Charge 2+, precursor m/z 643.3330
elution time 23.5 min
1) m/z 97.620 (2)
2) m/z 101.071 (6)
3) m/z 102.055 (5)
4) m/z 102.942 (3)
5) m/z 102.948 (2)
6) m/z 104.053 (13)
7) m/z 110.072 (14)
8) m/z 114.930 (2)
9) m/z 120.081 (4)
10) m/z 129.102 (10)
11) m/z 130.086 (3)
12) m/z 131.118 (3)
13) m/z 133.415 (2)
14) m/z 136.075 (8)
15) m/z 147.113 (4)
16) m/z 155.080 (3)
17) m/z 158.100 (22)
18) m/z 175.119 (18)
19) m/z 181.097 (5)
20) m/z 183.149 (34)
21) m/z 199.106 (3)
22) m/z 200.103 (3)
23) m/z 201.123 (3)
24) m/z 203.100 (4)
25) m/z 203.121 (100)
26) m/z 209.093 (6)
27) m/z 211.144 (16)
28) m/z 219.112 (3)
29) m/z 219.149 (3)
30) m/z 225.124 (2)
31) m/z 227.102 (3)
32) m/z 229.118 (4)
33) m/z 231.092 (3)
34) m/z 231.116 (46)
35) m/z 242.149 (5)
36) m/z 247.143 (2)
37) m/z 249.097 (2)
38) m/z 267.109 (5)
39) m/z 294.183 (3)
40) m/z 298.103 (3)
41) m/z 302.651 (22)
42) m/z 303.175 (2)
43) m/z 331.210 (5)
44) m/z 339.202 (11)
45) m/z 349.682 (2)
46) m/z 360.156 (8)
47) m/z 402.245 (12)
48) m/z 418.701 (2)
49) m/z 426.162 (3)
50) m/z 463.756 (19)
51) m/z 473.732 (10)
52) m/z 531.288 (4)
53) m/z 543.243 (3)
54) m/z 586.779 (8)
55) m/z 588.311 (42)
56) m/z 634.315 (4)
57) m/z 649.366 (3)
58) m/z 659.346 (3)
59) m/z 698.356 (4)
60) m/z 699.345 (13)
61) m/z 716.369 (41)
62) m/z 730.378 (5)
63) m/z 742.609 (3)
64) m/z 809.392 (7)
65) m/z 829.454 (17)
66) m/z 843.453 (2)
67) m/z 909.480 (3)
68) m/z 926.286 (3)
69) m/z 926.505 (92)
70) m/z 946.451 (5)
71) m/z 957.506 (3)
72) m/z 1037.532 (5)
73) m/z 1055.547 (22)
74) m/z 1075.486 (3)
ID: QAENLANELQR
Probability correct: 0.90
Next best: -
Calculated monoisotopic mass: 1284.6422 Da
Error: +7.2 ppm
Matched intensity: 7%
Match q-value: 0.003
Protein match: Paramyosin (EmuJ_000763300, A0A068YCY6)
Location: 360-370
Order not shown by the fragments: Q1-A2, N7-L9
Assignments: 101.071 [a1] | 102.055 [Imm-E] | 175.119 [y1] | 200.103 [b2] | 303.175 [y2] | 426.162 [b4-NH3] | 634.315 [parent-H2O^2] | 659.346 [y5] | 730.378 [y6] | 843.453 [y7] | 957.506 [y8]

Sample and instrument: Organism of origin: Echinococcus multilocularis. Recorded for this sample: material: metacestode vesicle tissue; method: nanoLC C18, Q Exactive, data-dependent label-free. Peptides were produced with trypsin as the protease. Precursor fragmentation: HCD.